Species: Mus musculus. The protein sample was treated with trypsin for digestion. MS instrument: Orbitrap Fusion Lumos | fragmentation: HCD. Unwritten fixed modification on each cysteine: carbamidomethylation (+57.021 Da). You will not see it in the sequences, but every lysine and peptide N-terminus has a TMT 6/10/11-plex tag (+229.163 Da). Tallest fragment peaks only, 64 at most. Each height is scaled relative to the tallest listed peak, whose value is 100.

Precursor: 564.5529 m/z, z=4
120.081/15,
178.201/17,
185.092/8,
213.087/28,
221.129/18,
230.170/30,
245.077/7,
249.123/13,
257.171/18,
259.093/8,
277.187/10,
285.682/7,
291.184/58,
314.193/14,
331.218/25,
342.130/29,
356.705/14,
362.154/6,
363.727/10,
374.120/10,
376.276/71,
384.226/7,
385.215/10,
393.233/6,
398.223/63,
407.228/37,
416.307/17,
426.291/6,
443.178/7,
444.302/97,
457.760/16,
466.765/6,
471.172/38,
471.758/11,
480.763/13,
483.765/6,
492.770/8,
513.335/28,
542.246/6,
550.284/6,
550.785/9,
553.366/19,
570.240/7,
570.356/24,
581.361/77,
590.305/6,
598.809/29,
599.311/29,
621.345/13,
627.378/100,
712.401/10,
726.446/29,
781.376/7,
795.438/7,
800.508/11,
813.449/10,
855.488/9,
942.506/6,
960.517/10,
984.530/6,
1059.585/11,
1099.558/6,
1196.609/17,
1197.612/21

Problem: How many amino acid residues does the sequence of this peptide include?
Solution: The peptide is 16 residues long.

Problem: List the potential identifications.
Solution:
- TIHMTFVPDEEVGGHK: confident

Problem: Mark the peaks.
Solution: 120.08 (F immonium), 185.09 (int PD-CO), 213.09 (int PD), 221.13 (int TF-CO), 230.17 (tag ion), 245.08 (int DE), 249.12 (int TF), 257.17 (y2++), 259.09 (int EE), 285.68 (y3++), 291.18 (b3++), 314.19 (y4++), 331.22 (b1+), 342.13 (int PDE), 356.71 (b4++), 363.73 (y5++), 374.12 (int DEE), 376.28 (y1+), 398.22 (b5-H2O++), 407.23 (b5++), 416.31 (a2+), 426.29 (b2-H2O+), 444.30 (b2+), 471.17 (int PDEE), 471.76 (b6-H2O++), 480.76 (b6++), 483.77 (y7-H2O++), 492.77 (y7++), 513.34 (y2+), 550.28 (y8++), 553.37 (a3+), 570.24 (int PDEEV), 570.36 (y3+), 581.36 (b3+), 598.81 (y9++), 599.31 (y9++ M+1), 627.38 (y4+), 712.40 (b4+), 726.45 (y5+), 795.44 (b5-H2O+), 813.45 (b5+), 855.49 (y6+), 942.51 (b6-H2O+), 960.52 (b6+), 984.53 (y7+), 1059.59 (b7+), 1099.56 (y8+), 1196.61 (y9+), 1197.61 (y9+ M+1)